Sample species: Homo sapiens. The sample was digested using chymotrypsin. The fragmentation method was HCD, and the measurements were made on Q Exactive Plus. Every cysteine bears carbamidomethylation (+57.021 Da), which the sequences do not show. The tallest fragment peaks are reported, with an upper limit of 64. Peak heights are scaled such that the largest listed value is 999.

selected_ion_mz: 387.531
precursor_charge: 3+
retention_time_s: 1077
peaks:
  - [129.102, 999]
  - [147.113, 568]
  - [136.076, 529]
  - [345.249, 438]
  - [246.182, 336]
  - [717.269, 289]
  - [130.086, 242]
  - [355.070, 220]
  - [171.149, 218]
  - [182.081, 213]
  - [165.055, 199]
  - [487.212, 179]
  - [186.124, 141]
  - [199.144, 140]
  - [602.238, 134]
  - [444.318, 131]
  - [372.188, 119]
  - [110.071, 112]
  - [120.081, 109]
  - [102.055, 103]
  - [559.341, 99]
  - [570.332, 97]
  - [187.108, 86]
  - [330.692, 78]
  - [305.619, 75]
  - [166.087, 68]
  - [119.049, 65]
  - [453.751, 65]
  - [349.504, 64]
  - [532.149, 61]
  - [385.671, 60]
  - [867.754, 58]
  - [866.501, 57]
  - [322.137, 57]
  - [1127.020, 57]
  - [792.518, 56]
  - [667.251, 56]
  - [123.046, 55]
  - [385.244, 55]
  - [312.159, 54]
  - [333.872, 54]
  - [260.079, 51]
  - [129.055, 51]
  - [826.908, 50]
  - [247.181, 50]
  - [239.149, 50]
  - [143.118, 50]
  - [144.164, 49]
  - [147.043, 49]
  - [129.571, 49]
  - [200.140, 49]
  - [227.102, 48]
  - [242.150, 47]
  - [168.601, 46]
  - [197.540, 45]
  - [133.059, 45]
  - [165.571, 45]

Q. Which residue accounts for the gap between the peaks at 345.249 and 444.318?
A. For a gap of 99.069, the match is valine (V), with residue mass 99.068.

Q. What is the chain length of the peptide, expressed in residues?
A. Residues: 11.

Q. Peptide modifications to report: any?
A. None to report.

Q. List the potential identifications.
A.
#1 GKADDDDVVVK (prob. 99%)

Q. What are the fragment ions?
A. 129.102: y1-H2O; 147.113: y1; 345.249: y3; 246.182: y2; 717.269: b7; 130.086: y1-NH3; 487.212: b5; 186.124: b2; 602.238: b6; 444.318: y4; 372.188: b4; 120.081: b3-H2O²⁺; 559.341: y5; 239.149: b3-H2O

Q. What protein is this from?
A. Talin-2 (TLN2, Q9Y4G6), residues 2481 to 2491.